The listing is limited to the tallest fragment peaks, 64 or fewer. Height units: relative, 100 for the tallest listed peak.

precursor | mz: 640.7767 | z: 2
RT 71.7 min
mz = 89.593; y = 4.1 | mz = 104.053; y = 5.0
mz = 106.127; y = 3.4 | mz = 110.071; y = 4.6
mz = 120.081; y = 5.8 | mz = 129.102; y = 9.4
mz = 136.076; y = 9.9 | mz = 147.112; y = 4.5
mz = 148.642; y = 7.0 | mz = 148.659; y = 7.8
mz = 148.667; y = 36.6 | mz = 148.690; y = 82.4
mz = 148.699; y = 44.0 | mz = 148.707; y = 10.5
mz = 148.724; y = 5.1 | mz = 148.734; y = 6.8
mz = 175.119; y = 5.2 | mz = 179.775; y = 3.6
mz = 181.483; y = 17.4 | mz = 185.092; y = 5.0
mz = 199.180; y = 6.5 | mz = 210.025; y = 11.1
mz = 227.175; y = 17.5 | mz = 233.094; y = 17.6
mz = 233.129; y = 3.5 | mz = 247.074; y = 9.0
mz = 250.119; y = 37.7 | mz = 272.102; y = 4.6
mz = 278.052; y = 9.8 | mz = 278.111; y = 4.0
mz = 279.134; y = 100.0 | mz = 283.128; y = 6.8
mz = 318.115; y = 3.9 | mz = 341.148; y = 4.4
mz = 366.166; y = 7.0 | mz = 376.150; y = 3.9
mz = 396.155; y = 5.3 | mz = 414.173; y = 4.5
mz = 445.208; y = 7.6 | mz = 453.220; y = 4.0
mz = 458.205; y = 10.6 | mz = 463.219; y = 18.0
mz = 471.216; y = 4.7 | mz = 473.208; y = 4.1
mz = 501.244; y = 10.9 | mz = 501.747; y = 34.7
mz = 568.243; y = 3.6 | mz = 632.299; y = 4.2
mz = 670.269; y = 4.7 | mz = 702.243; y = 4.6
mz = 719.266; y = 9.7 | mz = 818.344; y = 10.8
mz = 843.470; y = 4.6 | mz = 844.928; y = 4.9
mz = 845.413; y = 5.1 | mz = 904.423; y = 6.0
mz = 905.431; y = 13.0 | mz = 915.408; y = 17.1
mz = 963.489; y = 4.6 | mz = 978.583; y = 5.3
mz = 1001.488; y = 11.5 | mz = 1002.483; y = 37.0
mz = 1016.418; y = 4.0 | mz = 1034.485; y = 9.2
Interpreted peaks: 279.134: y2 | 366.166: y3 | 463.219: y4 | 1034.485: y10 | 247.074: b2 | 318.115: b3 | 719.266: b7 | 818.344: b8 | 445.208: y4-H2O | 702.243: b7-NH3 | 104.053: immonium M | 136.076: immonium Y
Call: MDATANDVPSPY
Est. probability: 99%
Not ruled out: none found
Modified residues: none
Molecular formula: C54H81N13O21S
Calculated monoisotopic mass: 1279.5391 Da
Matched intensity: 25%
Protein: Protein disulfide-isomerase A3 (PDIA3, P30101)
Taxon: Homo sapiens
Specificity: one end was not made by the enzyme
Order not fixed by the main ion series: M1-D2, T4-D7, P11-Y12

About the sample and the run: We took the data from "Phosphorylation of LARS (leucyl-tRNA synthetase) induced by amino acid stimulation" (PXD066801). Biological source: Homo sapiens. The protease used was trypsin. Acquisition was done on Orbitrap Eclipse.